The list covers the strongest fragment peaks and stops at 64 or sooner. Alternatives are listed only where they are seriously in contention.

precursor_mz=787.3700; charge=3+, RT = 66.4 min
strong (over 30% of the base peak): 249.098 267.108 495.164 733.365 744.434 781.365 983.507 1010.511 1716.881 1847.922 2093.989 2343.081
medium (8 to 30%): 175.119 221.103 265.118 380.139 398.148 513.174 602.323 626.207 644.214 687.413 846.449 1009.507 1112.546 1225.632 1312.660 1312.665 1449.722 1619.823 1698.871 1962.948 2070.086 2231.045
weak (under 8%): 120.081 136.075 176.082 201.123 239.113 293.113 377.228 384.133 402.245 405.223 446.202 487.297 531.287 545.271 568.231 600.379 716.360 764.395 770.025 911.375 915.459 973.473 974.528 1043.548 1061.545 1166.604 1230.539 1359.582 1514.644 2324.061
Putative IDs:
* EHMDMPGLHSLEHLMAENIR, 99%
Molecular formula: C99H158N30O31S3
Theoretical neutral mass: 2359.0871 Da
Error: +0.4 ppm
Bond coverage: 17 of 19
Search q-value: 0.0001
Source protein: S-ribosylhomocysteine lyase (luxS, P65329)
Organism: Staphylococcus aureus
Order taken from the database: G7-L8, N18-I19
Peak assignments:
  175.119 y1+
  201.123 internal SL
  239.113 a2+
  249.098 b2-H2O+
  267.108 b2+
  380.139 b3-H2O+
  384.133 internal HMD
  398.148 b3+
  402.245 y3+
  405.223 internal PGLH
  495.164 b4-H2O+
  513.174 b4+
  531.287 y4+
  568.231 b10++
  602.323 y5+
  626.207 b5-H2O+
  644.214 b5+
  716.360 y12-H2O++
  733.365 y6+
  781.365 prec-H2O+++
  846.449 y7+
  911.375 b8+
  915.459 y16-H2O++
  983.507 y8+
  1112.546 y9+
  1225.632 y10+
  1230.539 b11-H2O+
  1312.665 y11+
  1359.582 b12-H2O+
  1449.722 y12+
  1514.644 b13+
  1619.823 y14+
  1698.871 y15-H2O+
  1716.881 y15+
  1847.922 y16+
  1962.948 y17+
  2093.989 y18+
  2231.045 y19+

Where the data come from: The sample was taken from Staphylococcus aureus. Recorded for this sample: extract: insoluble protein fraction, trypsin digest. Protein cleavage by trypsin. The instrument used was Q Exactive.